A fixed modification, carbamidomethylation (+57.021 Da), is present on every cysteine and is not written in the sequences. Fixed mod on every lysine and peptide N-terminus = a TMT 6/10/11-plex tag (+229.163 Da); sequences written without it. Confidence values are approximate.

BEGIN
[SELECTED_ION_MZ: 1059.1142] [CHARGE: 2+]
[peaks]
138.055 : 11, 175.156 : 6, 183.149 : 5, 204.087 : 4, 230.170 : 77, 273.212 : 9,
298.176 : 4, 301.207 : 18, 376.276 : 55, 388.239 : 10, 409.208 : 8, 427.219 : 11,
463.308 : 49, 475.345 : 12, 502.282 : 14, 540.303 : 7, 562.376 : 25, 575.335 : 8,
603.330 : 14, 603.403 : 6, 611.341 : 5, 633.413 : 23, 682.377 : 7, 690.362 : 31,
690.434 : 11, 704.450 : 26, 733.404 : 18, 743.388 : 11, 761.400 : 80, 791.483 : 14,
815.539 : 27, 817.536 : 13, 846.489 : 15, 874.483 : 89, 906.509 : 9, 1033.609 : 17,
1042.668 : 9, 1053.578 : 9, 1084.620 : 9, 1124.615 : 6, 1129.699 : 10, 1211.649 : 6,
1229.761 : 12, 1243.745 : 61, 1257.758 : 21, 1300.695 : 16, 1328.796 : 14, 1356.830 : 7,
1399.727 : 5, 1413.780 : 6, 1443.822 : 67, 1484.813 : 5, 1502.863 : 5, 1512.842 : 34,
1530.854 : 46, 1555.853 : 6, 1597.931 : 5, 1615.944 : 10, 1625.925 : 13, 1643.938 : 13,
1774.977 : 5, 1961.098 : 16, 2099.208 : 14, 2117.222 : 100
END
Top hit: ASNTSALPISEIAAVSK (prob. 99%)
Modified residues: only the fixed ones | Theoretical neutral mass: 2116.2145 Da | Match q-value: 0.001 | Organism: Homo sapiens | Neutral mass: 2116.214 Da
Fragment matches:
230.170	whole tag
273.212	a1
298.176	internal-PIS
301.207	b1
376.276	y1
388.239	b2
427.219	internal-PISE
463.308	y2
502.282	b3
540.303	internal-PISEI
562.376	y3
575.335	a4
603.330	b4
611.341	internal-PISEIA
633.413	y4
690.362	b5
704.450	y5
733.404	a6
743.388	b6-H2O
761.400	b6
817.536	y6
846.489	a7
874.483	b7
1033.609	y8
1084.620	b9
1243.745	y10
1300.695	b11
1356.830	y11
1413.780	b12
1484.813	b13
1555.853	b14
1597.931	y14-H2O
1615.944	y14
2117.222	precursor

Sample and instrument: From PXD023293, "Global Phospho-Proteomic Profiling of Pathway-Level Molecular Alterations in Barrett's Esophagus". Source species: Homo sapiens. Conditions of this sample: material: esophageal biopsy; multiplexed: Barrett's esophagus, paired adjacent normal and non-Barrett's control biopsies. Digestion enzyme: trypsin. The instrument was Q Exactive HF-X. Fragment peaks have been charge-reduced to 1+ wherever their charge could be determined.